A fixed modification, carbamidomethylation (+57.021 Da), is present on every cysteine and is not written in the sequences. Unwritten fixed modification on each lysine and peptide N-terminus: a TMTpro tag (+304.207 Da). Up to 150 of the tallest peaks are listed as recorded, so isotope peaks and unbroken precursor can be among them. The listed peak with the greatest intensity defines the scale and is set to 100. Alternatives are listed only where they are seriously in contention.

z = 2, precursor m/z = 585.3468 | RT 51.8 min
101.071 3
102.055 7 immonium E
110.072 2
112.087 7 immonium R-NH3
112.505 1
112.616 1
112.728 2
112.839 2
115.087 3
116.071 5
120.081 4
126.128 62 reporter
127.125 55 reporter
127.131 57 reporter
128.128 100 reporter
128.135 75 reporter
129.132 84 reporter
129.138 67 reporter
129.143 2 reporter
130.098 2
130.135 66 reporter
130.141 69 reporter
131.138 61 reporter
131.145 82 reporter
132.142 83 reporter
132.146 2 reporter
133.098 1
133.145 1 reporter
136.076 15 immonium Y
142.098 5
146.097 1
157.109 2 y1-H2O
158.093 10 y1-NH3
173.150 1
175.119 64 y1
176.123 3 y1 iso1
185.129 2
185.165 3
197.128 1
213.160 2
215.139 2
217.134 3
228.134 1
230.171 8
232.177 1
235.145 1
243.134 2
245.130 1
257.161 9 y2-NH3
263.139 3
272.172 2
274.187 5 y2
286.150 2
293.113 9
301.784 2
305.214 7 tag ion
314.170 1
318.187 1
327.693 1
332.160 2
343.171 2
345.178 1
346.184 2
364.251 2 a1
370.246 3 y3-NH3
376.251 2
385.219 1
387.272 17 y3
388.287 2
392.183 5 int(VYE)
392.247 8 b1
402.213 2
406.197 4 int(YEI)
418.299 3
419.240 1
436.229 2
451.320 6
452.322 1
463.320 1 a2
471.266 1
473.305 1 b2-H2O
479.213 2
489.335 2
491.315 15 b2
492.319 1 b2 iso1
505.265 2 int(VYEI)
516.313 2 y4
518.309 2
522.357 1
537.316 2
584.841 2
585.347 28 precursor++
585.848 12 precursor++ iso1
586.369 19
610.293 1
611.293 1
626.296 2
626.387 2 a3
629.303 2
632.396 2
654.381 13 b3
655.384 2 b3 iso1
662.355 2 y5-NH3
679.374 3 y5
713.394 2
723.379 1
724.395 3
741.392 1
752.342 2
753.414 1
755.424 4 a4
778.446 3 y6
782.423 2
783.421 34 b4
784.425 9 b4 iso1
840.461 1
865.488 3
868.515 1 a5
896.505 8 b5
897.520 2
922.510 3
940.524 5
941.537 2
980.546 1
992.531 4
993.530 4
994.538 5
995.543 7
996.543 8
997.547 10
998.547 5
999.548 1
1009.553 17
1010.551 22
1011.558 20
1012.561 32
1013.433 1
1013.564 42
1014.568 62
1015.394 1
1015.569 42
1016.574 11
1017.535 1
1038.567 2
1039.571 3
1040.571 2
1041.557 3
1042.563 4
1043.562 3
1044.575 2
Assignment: SVYEIVR, probability 99%
Modifications: only the fixed ones
Monoisotopic mass: 1168.6777 Da
Explained intensity: 70%
Cleavages seen: 6 of 6
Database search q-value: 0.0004
Neutral mass: 1168.679 Da

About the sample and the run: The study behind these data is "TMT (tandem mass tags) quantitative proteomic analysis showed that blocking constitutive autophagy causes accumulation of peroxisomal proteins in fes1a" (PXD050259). Biological source: Arabidopsis thaliana. Sample conditions: material: seedlings; medium: MS solid medium. Proteins were cut into peptides with trypsin. Mass spectrometer Q Exactive HF, fragmentation HCD.